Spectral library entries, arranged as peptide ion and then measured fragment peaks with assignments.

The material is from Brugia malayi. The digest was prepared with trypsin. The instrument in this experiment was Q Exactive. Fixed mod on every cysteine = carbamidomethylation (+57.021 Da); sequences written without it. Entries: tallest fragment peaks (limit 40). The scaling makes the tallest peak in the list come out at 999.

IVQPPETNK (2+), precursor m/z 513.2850
[101.071,440] immonium Q; [102.055,52] immonium E; [129.102,208] y1-H2O;
[130.086,74] y1-NH3; [136.076,46]; [147.113,105] y1;
[181.097,160]; [185.165,533] a2; [187.071,66];
[199.107,85] internal PE-CO; [208.108,122]; [209.092,179] internal PE-H2O;
[213.160,310] b2; [226.118,101] internal QP; [227.102,127] internal PE;
[228.134,104] internal VQ; [261.155,70] y2; [294.652,76] y5 2+;
[324.155,45] internal PPE; [328.150,50] internal PET; [341.218,176] b3;
[343.179,47] y6 2+; [362.202,143] y3; [363.204,174];
[363.705,201]; [389.689,56]; [398.203,325] y7-H2O 2+;
[398.699,92] y7-NH3 2+; [491.244,52] y4; [532.297,58];
[557.256,69]; [588.298,297] y5; [628.344,46];
[667.340,71] y6-H2O; [685.350,999] y6; [725.399,79];
[726.399,81]; [795.398,54] y7-H2O; [796.384,224] y7-NH3;
[813.407,112] y7
Confidence: high

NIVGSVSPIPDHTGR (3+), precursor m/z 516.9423
[102.055,39]; [110.071,188] immonium H; [120.081,69];
[129.102,72] internal VG-CO; [136.076,55]; [141.102,177];
[143.118,82]; [145.061,42] internal GS; [147.113,43];
[155.118,217]; [157.097,130] internal VG; [158.092,45] y1-NH3;
[159.113,91] internal SV-CO; [171.112,39]; [175.119,102] y1;
[183.113,136]; [183.149,147] internal PI-CO; [185.092,94] internal SP;
[187.108,90] internal SV; [200.139,999] a2; [211.144,40] internal PI;
[226.118,144] internal VGS-H2O; [228.134,356] b2; [244.129,84] internal VGS;
[298.176,42] internal SPI; [313.150,35]; [327.202,50] b3;
[333.188,45] y3; [341.667,67] y6 2+; [446.735,47] y8 2+;
[470.246,264] y4; [490.250,82] y9 2+; [585.273,35] y5;
[611.811,115] y12 2+; [661.345,220] y13 2+; [665.300,35] y6-NH3;
[682.325,500] y6; [795.409,38] y7; [892.463,319] y8;
[979.494,138] y9
Confidence: high